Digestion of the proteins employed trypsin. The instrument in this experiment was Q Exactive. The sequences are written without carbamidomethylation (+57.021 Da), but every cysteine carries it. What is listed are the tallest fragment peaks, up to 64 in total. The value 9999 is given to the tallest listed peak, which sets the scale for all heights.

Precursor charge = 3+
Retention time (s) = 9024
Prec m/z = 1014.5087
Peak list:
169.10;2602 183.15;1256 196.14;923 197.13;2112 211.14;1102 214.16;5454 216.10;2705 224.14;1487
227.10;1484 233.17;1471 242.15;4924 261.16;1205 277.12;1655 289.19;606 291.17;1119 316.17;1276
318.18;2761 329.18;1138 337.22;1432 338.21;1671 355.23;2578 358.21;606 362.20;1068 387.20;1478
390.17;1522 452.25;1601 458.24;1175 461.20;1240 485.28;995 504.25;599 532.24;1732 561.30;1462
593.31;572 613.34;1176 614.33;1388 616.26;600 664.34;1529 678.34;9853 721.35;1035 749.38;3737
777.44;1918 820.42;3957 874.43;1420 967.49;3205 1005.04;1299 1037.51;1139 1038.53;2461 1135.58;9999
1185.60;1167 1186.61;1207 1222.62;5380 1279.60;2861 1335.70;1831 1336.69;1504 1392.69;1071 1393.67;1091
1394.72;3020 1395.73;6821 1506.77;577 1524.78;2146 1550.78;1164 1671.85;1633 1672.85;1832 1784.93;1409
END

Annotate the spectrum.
[(289.19, "y3"), (452.25, "y4"), (678.34, "y6"), (749.38, "y7"), (820.42, "y8"), (967.49, "y9"), (1038.53, "y10"), (1135.58, "y11"), (1222.62, "y12"), (1335.70, "y13"), (1550.78, "y15"), (318.18, "b3"), (593.31, "b5"), (664.34, "b6"), (777.44, "b7"), (1279.60, "b12"), (1392.69, "b13"), (874.43, "b8-17"), (169.10, "int. PA"), (214.16, "int. QL-28"), (216.10, "int. SQ"), (227.10, "int. PE"), (233.17, "int. LF-28"), (242.15, "int. QL"), (261.16, "int. LF"), (316.17, "int. PAF"), (329.18, "int. SQL"), (387.20, "int. PAFA"), (390.17, "int. PEY"), (458.24, "int. PAFAA"), (461.20, "int. APEY"), (532.24, "int. PEYAA")]

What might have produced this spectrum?
GLFFQALNSGEDIVSQLSPAFAAPEYAAK
Chance of being right: 99%
Other possibilities: none in contention

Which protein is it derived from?
Fucoxanthin chl a/c protein, lhca clade (Lhca2, B8BUU4, Thalassiosira pseudonana), residues 213 to 241.

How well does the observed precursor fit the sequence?
Calculation gives m/z 1014.5133, hence an error of -4.6 ppm.

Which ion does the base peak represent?
The peak at m/z 1135.58 comes from y11, that is, the last 11 residues (PAFAAPEYAAK), charge 1+.

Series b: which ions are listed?
b3, b5, b6, b7, b12 and b13.